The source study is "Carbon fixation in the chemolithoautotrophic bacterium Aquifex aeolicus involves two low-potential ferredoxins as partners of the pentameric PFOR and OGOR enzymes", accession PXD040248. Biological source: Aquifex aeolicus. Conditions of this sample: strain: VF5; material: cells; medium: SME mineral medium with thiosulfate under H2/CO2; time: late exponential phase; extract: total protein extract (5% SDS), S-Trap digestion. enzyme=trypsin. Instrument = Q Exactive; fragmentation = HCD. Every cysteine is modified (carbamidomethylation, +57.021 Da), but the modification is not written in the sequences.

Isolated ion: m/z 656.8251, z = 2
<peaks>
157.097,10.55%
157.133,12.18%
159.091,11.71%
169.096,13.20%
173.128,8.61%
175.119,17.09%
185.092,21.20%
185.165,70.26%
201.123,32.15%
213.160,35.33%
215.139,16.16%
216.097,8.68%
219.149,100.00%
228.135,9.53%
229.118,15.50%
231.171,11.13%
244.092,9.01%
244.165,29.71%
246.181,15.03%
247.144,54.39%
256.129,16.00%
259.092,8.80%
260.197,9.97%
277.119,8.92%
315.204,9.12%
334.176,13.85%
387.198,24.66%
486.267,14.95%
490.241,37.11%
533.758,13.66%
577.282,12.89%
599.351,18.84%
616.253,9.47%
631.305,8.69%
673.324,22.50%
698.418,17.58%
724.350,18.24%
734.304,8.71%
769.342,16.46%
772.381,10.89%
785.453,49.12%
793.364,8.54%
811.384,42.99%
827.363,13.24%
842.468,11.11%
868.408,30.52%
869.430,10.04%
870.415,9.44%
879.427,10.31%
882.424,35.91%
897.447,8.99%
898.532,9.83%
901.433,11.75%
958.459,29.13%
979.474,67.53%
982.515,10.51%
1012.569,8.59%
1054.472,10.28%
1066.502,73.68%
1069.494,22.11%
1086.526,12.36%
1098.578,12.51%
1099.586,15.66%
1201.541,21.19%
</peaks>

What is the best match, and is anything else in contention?
FVSPASFSDEVK (firm, 99%)

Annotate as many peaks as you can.
219.149  a2
246.181  y2
247.144  b2
256.129  int. SPA
334.176  b3
533.758  y10++
577.282  y5
724.350  y6
811.384  y7
882.424  y8
979.474  y9
1066.502  y10

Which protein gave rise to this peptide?
Probable aspartate/prephenate aminotransferase (aspC, O67781), residues 217 to 228.

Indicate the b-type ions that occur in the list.
b2 and b3.

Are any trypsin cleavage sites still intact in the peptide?
Missed sites: 0.